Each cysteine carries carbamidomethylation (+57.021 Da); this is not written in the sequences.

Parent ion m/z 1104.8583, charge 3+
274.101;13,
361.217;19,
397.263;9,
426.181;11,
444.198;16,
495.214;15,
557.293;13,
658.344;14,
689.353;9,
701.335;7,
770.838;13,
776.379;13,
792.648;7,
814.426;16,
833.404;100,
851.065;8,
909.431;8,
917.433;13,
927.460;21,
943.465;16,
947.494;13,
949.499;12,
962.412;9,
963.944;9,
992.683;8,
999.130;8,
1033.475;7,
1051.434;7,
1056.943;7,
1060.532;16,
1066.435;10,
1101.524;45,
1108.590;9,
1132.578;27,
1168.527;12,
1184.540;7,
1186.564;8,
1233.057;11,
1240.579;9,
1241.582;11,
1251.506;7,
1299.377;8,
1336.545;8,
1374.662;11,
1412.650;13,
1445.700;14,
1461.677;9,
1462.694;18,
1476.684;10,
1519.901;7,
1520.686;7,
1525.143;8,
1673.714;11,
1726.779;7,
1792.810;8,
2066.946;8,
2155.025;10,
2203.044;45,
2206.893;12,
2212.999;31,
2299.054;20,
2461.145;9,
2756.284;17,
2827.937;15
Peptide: SADVALTGVEASGGGTTYTISGDAANLGSADAASVR
Match confidence: 90%
Formula: C136H222N40O56
Precursor mass error: -6.7 ppm
Intensity explained: 41%
Cleavages seen: 16 of 35
Taxon: Halobacterium salinarum
Precursor neutral mass: 3311.553 Da
Order taken from the database: S1-D3, V4-A5, G8-V9, G14-I20, G22-A25, N26-L27, A30-A33, S34-R36
Labelled peaks:
- y3, 361.217
- y7, 689.353
- y8, 776.379
- y9, 833.404
- y11, 1060.532
- y15, 1374.662
- y16, 1461.677
- y23, 2155.025
- y25, 2299.054
- y30, 2756.284
- b3, 274.101
- b5, 444.198
- b6, 557.293
- b7, 658.344
- b9, 814.426
- b10, 943.465
- b12, 1101.524
- y27-NH3++, 1241.582

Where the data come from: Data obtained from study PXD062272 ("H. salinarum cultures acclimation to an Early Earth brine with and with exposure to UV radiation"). Sample origin: Halobacterium salinarum NRC-1. Conditions of this sample: strain: NRC-1; material: cell envelope extract; extract: cell envelope proteins, tryptic digest. enzyme=trypsin. Spectra were acquired on maXis.